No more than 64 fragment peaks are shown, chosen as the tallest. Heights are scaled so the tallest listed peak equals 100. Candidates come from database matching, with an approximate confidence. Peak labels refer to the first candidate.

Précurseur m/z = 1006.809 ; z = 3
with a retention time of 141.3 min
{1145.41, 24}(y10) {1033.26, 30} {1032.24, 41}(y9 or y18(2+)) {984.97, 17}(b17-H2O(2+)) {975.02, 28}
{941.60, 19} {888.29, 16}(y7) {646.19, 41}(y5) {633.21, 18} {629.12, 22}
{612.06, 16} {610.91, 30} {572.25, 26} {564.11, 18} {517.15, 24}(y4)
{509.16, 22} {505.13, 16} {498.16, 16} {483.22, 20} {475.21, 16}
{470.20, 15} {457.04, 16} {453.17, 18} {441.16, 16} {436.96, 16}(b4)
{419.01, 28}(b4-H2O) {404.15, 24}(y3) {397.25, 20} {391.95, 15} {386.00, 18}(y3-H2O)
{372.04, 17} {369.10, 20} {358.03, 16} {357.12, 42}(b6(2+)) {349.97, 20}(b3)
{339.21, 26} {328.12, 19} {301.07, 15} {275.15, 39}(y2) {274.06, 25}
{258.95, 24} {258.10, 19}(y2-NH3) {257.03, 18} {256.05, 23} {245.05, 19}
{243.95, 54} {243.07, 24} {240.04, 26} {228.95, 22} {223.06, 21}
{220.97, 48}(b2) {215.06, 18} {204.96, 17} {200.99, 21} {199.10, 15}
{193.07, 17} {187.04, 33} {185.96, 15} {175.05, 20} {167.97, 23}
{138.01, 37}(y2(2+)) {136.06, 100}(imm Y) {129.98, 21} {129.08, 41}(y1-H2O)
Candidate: YGESYLDQILNGM(ox)DEELGSLEELEKK, probability 90%
PTMs: oxidation on M13
Matched intensity: 38%
Bond coverage: 10 of 25
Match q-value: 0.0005
From protein: Ankyrin-1 (ANK1, P16157)
Measured neutral mass: 3017.405 Da
Order taken from the database: Y1-G2, Y5-L6, D7-E16, L17-S19, L20-E21

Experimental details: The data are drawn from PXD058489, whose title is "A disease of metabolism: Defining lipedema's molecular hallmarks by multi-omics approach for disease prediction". Sample source (organism): Homo sapiens. Sample details: run type: fraction series; material: subcutaneous adipose tissue; fraction: gel slice 1. The sample was digested using trypsin. The peptides were measured on Orbitrap Fusion Lumos. Fragment tolerance: 0.5 m/z.